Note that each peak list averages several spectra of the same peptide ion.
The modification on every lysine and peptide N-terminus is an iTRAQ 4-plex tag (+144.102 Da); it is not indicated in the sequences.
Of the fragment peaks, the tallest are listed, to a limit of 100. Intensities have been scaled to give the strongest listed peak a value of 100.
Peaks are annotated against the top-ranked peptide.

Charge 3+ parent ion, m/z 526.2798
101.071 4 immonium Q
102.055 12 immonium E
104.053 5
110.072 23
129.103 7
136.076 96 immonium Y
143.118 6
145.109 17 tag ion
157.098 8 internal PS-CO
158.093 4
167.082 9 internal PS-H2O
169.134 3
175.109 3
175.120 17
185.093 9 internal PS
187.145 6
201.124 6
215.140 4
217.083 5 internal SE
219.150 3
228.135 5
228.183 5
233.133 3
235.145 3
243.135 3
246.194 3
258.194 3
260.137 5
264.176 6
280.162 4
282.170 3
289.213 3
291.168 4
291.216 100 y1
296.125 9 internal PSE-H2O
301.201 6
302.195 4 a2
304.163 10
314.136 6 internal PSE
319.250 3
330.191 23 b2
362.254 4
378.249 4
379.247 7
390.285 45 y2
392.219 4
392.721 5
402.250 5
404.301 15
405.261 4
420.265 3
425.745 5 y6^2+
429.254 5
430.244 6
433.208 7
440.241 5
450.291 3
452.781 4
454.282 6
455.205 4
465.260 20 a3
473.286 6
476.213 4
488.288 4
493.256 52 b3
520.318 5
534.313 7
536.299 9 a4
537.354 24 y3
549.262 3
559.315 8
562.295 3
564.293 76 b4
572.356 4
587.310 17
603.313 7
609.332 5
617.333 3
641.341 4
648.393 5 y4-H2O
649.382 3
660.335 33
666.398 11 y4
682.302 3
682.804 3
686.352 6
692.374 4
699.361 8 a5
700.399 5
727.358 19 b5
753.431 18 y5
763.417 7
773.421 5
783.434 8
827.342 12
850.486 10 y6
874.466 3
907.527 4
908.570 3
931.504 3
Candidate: GQYAYPSEFVK, high
Modifications: only the fixed ones; Elemental formula: C69[13C]6H109N15[15N]2O20; Calculated monoisotopic mass: 1575.8177 Da; Matched intensity: 59%; Backbone bonds with an ion: 9 of 10

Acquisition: The sample was taken from Plasmodium falciparum. Fragmented by HCD.